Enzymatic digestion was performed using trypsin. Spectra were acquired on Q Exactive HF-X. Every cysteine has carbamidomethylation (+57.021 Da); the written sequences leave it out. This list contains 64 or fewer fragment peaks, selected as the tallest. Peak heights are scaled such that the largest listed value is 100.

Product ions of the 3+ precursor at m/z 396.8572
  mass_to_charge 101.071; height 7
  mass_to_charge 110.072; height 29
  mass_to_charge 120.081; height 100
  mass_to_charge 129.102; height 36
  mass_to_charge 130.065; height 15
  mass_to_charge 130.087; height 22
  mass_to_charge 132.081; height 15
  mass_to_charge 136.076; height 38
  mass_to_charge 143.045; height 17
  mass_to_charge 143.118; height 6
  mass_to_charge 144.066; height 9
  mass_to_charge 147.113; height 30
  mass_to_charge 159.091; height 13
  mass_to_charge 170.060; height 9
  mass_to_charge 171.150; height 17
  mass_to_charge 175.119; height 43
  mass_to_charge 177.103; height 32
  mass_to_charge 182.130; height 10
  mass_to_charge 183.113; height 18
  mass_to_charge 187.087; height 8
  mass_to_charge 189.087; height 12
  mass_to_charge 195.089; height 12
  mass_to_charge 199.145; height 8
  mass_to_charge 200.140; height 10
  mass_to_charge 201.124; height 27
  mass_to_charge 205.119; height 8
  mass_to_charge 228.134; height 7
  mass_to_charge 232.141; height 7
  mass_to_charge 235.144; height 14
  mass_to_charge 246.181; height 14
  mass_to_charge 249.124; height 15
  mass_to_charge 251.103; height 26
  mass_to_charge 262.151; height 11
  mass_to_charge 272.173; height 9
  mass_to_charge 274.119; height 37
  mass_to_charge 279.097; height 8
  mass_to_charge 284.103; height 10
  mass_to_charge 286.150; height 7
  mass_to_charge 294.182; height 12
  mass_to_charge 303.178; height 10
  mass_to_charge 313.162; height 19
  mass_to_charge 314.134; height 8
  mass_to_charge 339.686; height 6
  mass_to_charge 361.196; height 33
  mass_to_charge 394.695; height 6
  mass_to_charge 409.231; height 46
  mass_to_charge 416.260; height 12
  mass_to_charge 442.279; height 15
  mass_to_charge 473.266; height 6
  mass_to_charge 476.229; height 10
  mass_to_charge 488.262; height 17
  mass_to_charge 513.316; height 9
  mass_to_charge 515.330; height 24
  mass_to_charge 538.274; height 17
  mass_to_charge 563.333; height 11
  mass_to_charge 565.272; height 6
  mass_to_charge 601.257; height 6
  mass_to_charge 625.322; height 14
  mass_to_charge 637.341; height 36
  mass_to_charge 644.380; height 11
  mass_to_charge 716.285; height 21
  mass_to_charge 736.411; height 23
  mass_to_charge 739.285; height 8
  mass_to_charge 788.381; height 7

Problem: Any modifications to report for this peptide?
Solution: No, there is none to report.

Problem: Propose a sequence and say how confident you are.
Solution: DWVYHGHFK
Posterior probability: 99%

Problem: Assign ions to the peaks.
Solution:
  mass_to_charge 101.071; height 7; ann ?
  mass_to_charge 110.072; height 29; ann immonium H
  mass_to_charge 120.081; height 100; ann immonium F
  mass_to_charge 129.102; height 36; ann y1-H2O
  mass_to_charge 130.065; height 15; ann ?
  mass_to_charge 130.087; height 22; ann y1-NH3
  mass_to_charge 132.081; height 15; ann ?
  mass_to_charge 136.076; height 38; ann immonium Y
  mass_to_charge 143.045; height 17; ann ?
  mass_to_charge 143.118; height 6; ann ?
  mass_to_charge 144.066; height 9; ann ?
  mass_to_charge 147.113; height 30; ann y1
  mass_to_charge 159.091; height 13; ann immonium W
  mass_to_charge 170.060; height 9; ann ?
  mass_to_charge 171.150; height 17; ann ?
  mass_to_charge 175.119; height 43; ann ?
  mass_to_charge 177.103; height 32; ann ?
  mass_to_charge 182.130; height 10; ann ?
  mass_to_charge 183.113; height 18; ann ?
  mass_to_charge 187.087; height 8; ann ?
  mass_to_charge 189.087; height 12; ann ?
  mass_to_charge 195.089; height 12; ann ?
  mass_to_charge 199.145; height 8; ann ?
  mass_to_charge 200.140; height 10; ann ?
  mass_to_charge 201.124; height 27; ann ?
  mass_to_charge 205.119; height 8; ann ?
  mass_to_charge 228.134; height 7; ann ?
  mass_to_charge 232.141; height 7; ann ?
  mass_to_charge 235.144; height 14; ann ?
  mass_to_charge 246.181; height 14; ann ?
  mass_to_charge 249.124; height 15; ann ?
  mass_to_charge 251.103; height 26; ann ?
  mass_to_charge 262.151; height 11; ann ?
  mass_to_charge 272.173; height 9; ann ?
  mass_to_charge 274.119; height 37; ann a2
  mass_to_charge 279.097; height 8; ann ?
  mass_to_charge 284.103; height 10; ann b2-H2O
  mass_to_charge 286.150; height 7; ann ?
  mass_to_charge 294.182; height 12; ann y2
  mass_to_charge 303.178; height 10; ann ?
  mass_to_charge 313.162; height 19; ann y5++
  mass_to_charge 314.134; height 8; ann ?
  mass_to_charge 339.686; height 6; ann ?
  mass_to_charge 361.196; height 33; ann ?
  mass_to_charge 394.695; height 6; ann y6++
  mass_to_charge 409.231; height 46; ann ?
  mass_to_charge 416.260; height 12; ann ?
  mass_to_charge 442.279; height 15; ann ?
  mass_to_charge 473.266; height 6; ann ?
  mass_to_charge 476.229; height 10; ann ?
  mass_to_charge 488.262; height 17; ann y4
  mass_to_charge 513.316; height 9; ann ?
  mass_to_charge 515.330; height 24; ann ?
  mass_to_charge 538.274; height 17; ann ?
  mass_to_charge 563.333; height 11; ann ?
  mass_to_charge 565.272; height 6; ann ?
  mass_to_charge 601.257; height 6; ann ?
  mass_to_charge 625.322; height 14; ann y5
  mass_to_charge 637.341; height 36; ann ?
  mass_to_charge 644.380; height 11; ann ?
  mass_to_charge 716.285; height 21; ann ?
  mass_to_charge 736.411; height 23; ann ?
  mass_to_charge 739.285; height 8; ann ?
  mass_to_charge 788.381; height 7; ann y6